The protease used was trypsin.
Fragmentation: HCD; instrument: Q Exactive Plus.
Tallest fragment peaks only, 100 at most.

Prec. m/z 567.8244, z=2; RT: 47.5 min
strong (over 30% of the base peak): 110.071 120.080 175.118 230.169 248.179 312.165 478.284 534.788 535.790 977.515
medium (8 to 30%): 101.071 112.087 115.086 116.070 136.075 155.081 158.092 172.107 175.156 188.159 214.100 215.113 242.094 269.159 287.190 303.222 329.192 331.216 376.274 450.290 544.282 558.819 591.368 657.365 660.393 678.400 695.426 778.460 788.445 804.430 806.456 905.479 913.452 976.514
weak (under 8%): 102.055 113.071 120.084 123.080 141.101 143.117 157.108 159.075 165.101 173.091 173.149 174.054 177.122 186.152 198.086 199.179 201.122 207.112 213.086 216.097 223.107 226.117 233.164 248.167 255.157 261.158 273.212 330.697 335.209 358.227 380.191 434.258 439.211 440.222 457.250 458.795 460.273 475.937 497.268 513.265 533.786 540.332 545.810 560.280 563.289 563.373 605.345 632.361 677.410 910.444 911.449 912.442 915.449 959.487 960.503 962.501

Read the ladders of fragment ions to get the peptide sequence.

The neutral mass is 1133.634 Da for the 2+ precursor at m/z 567.8244.

Starting from water plus a proton (19.018), the y series reads from the C-terminus:
y1 175.118: +156.100 = R
y3 329.192: +154.074 = possibly G + P
y4 457.250: +128.058 = Q
y5 544.282: +87.032 = S
y6 657.365: +113.083 = L/I
y7 804.430: +147.065 = F
How far from the last y ion to MH+? 330.21 = T with the terminal +229.16

b series read N-terminus first; origin at a proton (1.007):
b1 331.216: +330.209 = T with the terminal +229.16
b2 478.284: +147.068 = F
b3 591.368: +113.084 = L/I
b4 678.400: +87.032 = S
b5 806.456: +128.056 = Q
End of the b ladder to MH+ - H2O: 310.17 = residues left unassigned

Result: (tmt)-TFLSQ[154.074]R, incomplete where a mass is shown. L = Leu or Ile.

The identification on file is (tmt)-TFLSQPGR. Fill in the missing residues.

Gap 154.074 -> PG (154.074)
Total: 1133.640 Da calculated, 1133.634 Da from the precursor.

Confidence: near certain
Peaks accounted for: 175.118: y(1); 329.192: y(3); 457.250: y(4); 544.282: y(5); 657.365: y(6); 804.430: y(7); 331.216: b(1); 478.284: b(2); 591.368: b(3); 678.400: b(4); 806.456: b(5); 157.108: y(1)-H2O; 158.092: y(1)-NH3; 215.113: y(2)-NH3; 312.165: y(3)-NH3; 440.222: y(4)-NH3; 460.273: b(2)-H2O; 660.393: b(4)-H2O; 788.445: b(5)-H2O; 303.222: a(1); 450.290: a(2); 563.373: a(3); 778.460: a(5); 558.819: prec-H2O(2+); 101.071: imm(Q); 112.087: imm(R-NH3); 120.080: imm(F); 230.169: cleaved tag